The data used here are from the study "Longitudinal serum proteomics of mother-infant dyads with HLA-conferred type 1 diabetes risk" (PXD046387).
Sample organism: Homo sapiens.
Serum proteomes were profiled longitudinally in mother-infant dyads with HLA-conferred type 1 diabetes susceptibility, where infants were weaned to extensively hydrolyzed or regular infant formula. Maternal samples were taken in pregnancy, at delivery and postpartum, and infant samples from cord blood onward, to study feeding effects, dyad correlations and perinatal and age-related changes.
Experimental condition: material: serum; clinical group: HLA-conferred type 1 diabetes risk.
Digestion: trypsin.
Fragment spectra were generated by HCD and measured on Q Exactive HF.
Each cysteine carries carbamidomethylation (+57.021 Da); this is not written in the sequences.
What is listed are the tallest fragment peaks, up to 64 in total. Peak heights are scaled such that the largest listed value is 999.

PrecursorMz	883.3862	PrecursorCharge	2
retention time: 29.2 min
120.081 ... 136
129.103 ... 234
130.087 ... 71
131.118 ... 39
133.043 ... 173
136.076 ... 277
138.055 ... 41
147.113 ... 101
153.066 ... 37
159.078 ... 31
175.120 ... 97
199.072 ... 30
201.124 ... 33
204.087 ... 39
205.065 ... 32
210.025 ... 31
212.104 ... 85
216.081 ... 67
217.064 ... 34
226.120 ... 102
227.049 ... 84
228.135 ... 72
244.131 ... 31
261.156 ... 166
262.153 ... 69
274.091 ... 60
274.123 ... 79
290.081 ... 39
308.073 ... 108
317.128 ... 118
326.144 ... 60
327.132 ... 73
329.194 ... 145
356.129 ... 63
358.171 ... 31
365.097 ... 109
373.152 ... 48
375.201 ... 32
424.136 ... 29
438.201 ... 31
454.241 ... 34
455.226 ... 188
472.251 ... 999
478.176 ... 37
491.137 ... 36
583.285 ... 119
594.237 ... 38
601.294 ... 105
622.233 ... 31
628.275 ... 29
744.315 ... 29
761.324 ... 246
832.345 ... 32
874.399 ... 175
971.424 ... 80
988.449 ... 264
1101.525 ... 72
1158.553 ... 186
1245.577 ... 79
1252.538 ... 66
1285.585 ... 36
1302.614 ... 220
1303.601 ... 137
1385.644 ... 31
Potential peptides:
1. [Carbamyl]-LCM[Oxidation]GSGLNLCEPNNK (0.90)
Molecular formula: C69H116N22O26S3 | Monoisotopic mass: 1764.7593 Da | Precursor error: -0.8 ppm | Cleavages seen: 13 of 14 | Species: Homo sapiens | Order not fixed by the main ion series: L1-C2
Interpreted peaks:
y1	147.113
y2	261.156
y3	375.201
y4	472.251
y5	601.294
y6	761.324
y7	874.399
y8	988.449
y9	1101.525
y10	1158.553
y11	1245.577
y12	1302.614
b2	317.128
y1-NH3	130.087
y2-NH3	244.131
y3-NH3	358.171
y4-H2O	454.241
y4-NH3	455.226
y5-H2O	583.285
y8-NH3	971.424
y12-NH3	1285.585
y13-CH4SO	1385.644
a1	129.103
internal M[Oxidation]G	205.065
internal PN	212.104
internal LN	228.135
internal LC	274.123
internal CE	290.081
internal CM[Oxidation]	308.073
internal PNN	326.144
internal CM[Oxidation]G	365.097
C(cam) immonium	133.043